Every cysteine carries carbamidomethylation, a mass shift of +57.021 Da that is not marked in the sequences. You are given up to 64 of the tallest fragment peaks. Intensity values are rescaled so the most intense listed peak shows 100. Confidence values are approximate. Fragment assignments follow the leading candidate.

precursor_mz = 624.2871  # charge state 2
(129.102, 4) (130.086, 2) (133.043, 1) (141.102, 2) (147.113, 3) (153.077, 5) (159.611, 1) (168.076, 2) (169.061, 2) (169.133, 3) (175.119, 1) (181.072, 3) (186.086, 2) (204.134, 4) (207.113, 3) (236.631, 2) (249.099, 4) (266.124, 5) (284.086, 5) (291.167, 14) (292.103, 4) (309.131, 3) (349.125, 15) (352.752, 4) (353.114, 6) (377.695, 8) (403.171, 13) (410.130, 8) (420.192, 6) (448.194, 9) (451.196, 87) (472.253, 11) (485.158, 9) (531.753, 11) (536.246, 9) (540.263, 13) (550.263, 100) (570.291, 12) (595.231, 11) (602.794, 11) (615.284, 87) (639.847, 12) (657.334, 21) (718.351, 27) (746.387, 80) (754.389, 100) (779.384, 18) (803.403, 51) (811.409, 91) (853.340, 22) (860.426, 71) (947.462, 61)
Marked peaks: y1-H2O 129.102, y1-NH3 130.086, imm(C(cam)) 133.043, y1 147.113, b2-H2O 168.076, b2-NH3 169.061, b2 186.086, y2 204.134, b3-NH3 284.086, y3 291.167, y4 451.196, b6-NH3 485.158, y11^2+ 531.753, y5 550.263, precursor-H2O^2+ 615.284, y7 746.387, y8 803.403, y9 860.426, y10 947.462
Leading candidate: QGDSGGPVVCSGK (secure, 99%)
Mods: only the fixed ones
Chemical formula: C49H82N16O20S
Theoretical neutral mass: 1246.5612 Da
Precursor mass error: -1.2 ppm
Matched intensity: 56%
Backbone bonds with an ion: 10 of 12
Source protein: Serine protease 1 (PRSS1, P00760)
Position in protein: 197-209
Species: Bos taurus
Observed mass: 1246.560 Da
Termini: one end was not made by the enzyme

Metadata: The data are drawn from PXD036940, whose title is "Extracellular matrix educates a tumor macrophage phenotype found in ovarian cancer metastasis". The sample was prepared from Homo sapiens. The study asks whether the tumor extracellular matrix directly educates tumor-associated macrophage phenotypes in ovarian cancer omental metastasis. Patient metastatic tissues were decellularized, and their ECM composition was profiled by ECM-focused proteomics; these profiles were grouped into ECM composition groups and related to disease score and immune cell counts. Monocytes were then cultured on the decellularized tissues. Decellularized tissue sections; ECM enriched, solubilized in 8 M urea, reduced, alkylated, Lys-C and trypsin digested; label-free nanoUPLC-MS/MS (Orbitrap), Mascot search. Digestion protease: trypsin. Measured on Q Exactive.